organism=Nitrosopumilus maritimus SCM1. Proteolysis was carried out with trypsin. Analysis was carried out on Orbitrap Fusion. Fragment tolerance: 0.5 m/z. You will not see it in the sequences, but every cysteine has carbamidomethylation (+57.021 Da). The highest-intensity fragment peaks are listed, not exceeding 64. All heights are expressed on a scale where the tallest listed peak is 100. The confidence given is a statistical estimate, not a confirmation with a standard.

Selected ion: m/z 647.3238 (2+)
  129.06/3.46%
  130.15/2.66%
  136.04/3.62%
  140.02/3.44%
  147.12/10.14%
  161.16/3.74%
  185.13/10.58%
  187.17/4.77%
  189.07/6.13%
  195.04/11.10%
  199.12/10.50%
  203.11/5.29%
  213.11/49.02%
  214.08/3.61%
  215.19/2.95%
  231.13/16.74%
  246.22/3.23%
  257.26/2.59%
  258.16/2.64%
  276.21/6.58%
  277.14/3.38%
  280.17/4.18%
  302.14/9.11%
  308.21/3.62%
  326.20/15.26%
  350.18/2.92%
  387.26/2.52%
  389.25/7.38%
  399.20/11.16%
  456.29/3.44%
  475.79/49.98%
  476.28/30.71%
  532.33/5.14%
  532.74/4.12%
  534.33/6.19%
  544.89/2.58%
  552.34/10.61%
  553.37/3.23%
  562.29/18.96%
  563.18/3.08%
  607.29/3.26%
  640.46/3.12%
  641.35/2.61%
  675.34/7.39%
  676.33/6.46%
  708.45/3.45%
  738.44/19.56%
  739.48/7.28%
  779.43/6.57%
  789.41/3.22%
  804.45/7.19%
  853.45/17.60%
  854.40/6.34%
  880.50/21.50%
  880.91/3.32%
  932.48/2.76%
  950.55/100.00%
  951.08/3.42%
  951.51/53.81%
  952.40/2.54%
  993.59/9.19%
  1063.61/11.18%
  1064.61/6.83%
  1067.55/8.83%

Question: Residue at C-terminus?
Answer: Lysine, written K.

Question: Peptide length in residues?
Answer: Length: 10 residues.

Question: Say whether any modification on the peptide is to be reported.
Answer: No, none.

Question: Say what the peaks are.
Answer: 147.12 is y1+, 276.21 is y2+, 389.25 is y3+, 552.34 is y4+, 738.44 is y5+, 853.45 is y6+, 950.55 is y7+, 475.79 is y7++, 1063.61 is y8+, 532.33 is y8++, 231.13 is b2+, 129.06 is y1-H2O+, 258.16 is y2-H2O+, 534.33 is y4-H2O+, 932.48 is y7-H2O+, 213.11 is b2-H2O+, 326.20 is b3-H2O+, 203.11 is a2+, 136.04 is imm. Y, 553.37 is y4+ iso1, 739.48 is y5+ iso1, 854.40 is y6+ iso1, 1064.61 is y8+ iso1

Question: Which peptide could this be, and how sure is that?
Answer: {"ETLPDWYIEK": "firm, 99%"}

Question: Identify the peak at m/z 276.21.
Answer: That peak, m/z 276.21, is y2+: the last 2 residues (EK), charge 1+.